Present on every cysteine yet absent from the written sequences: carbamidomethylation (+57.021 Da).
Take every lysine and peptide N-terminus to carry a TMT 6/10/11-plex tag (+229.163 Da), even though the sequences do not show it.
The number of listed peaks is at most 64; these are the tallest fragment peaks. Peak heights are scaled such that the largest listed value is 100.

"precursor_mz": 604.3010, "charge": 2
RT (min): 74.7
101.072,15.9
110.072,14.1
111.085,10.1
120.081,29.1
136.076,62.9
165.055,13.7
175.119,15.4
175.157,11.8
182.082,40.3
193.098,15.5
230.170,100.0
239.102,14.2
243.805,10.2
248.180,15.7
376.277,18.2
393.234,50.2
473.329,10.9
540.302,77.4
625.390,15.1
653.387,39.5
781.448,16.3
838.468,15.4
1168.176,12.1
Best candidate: YFIQGMGY
Match confidence: near certain
Not ruled out: none close
Formula: C55[13C]4H83N10[15N]O14S
Calculated monoisotopic mass: 1206.5946 Da
Matched intensity: 76%
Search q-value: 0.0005
Peptide ends: one end was not made by the enzyme
Stretches of unproven order: none
Annotation:
- 230.170: cleaved tag
- 540.302: b_2
- 136.076: imm Y
- 393.234: b_1
- 182.082: y_1
- 653.387: b_3
- 120.081: imm F
- 781.448: b_4
- 101.072: imm Q
- 838.468: b_5
- 625.390: a_3
- 239.102: y_2

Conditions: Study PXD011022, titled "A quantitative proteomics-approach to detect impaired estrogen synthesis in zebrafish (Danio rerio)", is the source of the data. The sample under study is from Danio rerio. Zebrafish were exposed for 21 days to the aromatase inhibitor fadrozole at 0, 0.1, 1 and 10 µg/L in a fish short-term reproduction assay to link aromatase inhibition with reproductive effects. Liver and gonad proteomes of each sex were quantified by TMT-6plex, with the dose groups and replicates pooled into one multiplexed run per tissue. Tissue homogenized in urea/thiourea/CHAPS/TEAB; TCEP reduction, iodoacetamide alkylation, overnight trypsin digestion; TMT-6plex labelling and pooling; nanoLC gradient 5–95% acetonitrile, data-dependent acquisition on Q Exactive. Recorded for this sample: material: testis; time: 21 days exposure. Peptides were produced with trypsin as the protease. The instrument was Q Exactive.